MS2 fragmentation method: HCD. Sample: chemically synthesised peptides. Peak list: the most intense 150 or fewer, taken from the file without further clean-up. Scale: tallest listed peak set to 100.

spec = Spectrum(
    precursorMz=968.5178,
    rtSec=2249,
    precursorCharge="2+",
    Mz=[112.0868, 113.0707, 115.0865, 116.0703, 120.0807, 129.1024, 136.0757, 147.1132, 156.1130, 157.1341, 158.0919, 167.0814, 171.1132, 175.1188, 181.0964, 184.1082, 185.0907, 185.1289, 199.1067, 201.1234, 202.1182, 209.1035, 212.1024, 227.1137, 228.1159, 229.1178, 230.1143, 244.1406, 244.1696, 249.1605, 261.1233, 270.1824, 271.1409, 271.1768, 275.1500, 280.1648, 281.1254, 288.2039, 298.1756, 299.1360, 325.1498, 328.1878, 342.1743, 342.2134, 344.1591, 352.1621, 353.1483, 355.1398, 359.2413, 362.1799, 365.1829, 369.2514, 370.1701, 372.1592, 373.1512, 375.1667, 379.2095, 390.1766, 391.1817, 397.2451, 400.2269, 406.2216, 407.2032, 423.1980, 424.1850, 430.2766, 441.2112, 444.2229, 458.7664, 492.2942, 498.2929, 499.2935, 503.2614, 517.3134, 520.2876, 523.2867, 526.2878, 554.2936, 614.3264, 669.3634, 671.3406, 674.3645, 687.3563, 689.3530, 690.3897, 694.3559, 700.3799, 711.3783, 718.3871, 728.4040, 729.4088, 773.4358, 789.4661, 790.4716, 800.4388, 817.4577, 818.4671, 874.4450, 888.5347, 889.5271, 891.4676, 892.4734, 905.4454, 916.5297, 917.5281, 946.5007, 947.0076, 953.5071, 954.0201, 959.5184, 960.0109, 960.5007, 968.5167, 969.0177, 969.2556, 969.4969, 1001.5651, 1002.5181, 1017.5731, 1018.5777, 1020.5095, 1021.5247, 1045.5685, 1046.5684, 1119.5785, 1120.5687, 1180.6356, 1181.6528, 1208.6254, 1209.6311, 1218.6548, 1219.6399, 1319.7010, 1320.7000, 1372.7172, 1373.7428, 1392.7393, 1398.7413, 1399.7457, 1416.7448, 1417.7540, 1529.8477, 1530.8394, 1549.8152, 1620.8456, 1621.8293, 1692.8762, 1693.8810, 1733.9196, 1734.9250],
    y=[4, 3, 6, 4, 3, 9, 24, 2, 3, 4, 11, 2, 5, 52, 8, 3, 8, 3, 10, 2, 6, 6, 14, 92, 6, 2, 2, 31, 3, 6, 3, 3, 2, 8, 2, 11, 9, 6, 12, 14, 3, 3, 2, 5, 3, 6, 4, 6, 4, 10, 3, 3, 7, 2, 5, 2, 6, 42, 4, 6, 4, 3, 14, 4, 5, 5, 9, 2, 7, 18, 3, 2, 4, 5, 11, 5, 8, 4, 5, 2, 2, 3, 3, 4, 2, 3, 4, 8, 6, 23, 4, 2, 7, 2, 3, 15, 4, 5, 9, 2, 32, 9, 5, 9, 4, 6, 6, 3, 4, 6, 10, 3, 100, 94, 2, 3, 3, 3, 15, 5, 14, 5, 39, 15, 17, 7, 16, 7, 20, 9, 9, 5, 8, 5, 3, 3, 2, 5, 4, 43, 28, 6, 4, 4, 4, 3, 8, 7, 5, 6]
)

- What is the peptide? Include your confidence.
  SRYLPTVVEYPNSAALR [very strong]

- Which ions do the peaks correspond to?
  968.52 -> precursor++, 969.02 -> precursor++ iso1, 227.11 -> b2-NH3, 175.12 -> y1, 1416.74 -> y13, 390.18 -> b3-NH3, 1045.57 -> b9, 891.47 -> y8, 244.14 -> b2, 1417.75 -> y13 iso1, 136.08 -> immonium Y, 728.40 -> y7, 1208.63 -> b10, 492.29 -> a4, 1119.58 -> y10, 1180.64 -> a10, 1046.57 -> b9 iso1, 1017.57 -> a9, 817.46 -> b7, 212.10 -> int(PN), 1020.51 -> y9, 299.14 -> int(PNS), 407.20 -> b3, 298.18 -> int(PTV), 158.09 -> y1-NH3, 520.29 -> b4, 280.16 -> int(PTV-H2O), 199.11 -> int(PT), 960.01 -> precursor-NH3++, 888.53 -> a8, 916.53 -> b8, 1218.65 -> y11, 281.13 -> int(PNS-H2O), 1209.63 -> b10 iso1, 892.47 -> y8 iso1, 441.21 -> int(PNSAA), 181.10 -> int(PT-H2O), 526.29 -> int(PTVVE), 271.18 -> y2-NH3, 711.38 -> y7-NH3, 1319.70 -> y12, 789.47 -> a7, 458.77 -> b8++, 370.17 -> int(PNSA), 397.25 -> int(PTVV), 228.12 -> b2-NH3 iso1, 959.52 -> precursor-H2O++, 379.21 -> a3, 718.39 -> b6, 288.20 -> y2, 614.33 -> y6-NH3, 523.29 -> b9++, 517.31 -> y5, 1018.58 -> a9 iso1, 874.45 -> y8-NH3, 430.28 -> y4, 1398.74 -> y13-H2O, 1320.70 -> y12 iso1, 342.21 -> y3-NH3, 171.11 -> int(PT-CO), 503.26 -> b4-NH3, 359.24 -> y3, 729.41 -> y7 iso1, 1399.75 -> y13-H2O iso1, 689.35 -> int(PTVVEY), 112.09 -> immonium R-NH3, 391.18 -> b3-NH3 iso1, 554.29 -> int(PNSAAL), 818.47 -> b7 iso1, 700.38 -> b6-H2O, 157.13 -> int(AL-CO), 917.53 -> b8 iso1, 261.12 -> int(YP), 328.19 -> int(VVE), 344.16 -> int(NSAA), 184.11 -> int(PN-CO), 185.13 -> int(AL), 230.11 -> int(SAA), 375.17 -> int(YPN), 790.47 -> a7 iso1, 229.12 -> int(VE), 690.39 -> a6, 201.12 -> int(TV)

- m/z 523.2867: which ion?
  The ion b9++ accounts for m/z 523.2867: the first 9 residues (SRYLPTVVE), charge 2+.